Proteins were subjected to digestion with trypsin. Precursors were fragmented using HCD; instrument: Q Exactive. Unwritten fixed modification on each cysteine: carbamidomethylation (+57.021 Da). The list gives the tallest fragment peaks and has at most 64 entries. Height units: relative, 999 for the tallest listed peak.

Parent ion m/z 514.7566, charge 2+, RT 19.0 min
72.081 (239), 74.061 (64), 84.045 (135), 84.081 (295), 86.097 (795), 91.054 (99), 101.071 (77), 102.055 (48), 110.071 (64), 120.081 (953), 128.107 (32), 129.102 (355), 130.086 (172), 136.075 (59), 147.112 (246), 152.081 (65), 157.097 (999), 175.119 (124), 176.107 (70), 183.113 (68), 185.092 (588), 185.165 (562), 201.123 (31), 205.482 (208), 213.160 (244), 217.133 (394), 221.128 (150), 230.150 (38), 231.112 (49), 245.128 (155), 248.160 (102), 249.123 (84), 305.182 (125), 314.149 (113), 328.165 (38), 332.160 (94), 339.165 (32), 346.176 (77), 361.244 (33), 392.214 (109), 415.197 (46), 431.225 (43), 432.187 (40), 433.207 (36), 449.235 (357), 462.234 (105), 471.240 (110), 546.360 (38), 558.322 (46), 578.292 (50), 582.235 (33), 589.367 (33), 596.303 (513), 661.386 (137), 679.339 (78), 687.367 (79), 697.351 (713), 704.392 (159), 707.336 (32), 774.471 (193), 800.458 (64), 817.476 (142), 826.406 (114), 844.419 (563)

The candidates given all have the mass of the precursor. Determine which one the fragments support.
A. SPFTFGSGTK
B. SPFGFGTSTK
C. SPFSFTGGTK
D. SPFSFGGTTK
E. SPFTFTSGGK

Answer: A

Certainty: near certain, 99%
Annotation: y1 +K (147.112) | y2 +T (248.160) | y3 +G (305.182) | y4 +S (392.214) | y5 +G (449.235) | y6 +F (596.303) | y7 +T (697.351) | y8 +F (844.419) | y9++ +P (471.240) | b2 +SP (185.092) | b3 +F (332.160) | b4 +T (433.207) | y1-H2O (129.102) | y1-NH3 (130.086) | y2-H2O (230.150) | y5-H2O (431.225) | y6-H2O (578.292) | y7-H2O (679.339) | y8-H2O (826.406) | y9-H2O++ (462.234) | b3-H2O (314.149) | b4-H2O (415.197) | a2 (157.097) | internal PF-CO (217.133) | internal FT-CO (221.128) | internal FT-H2O (231.112) | internal PF (245.128) | internal FT (249.123) | internal PFT-H2O (328.165) | internal PFT (346.176) | Imm-T (74.061) | Imm-K-NH3 (84.081) | Imm-F (120.081)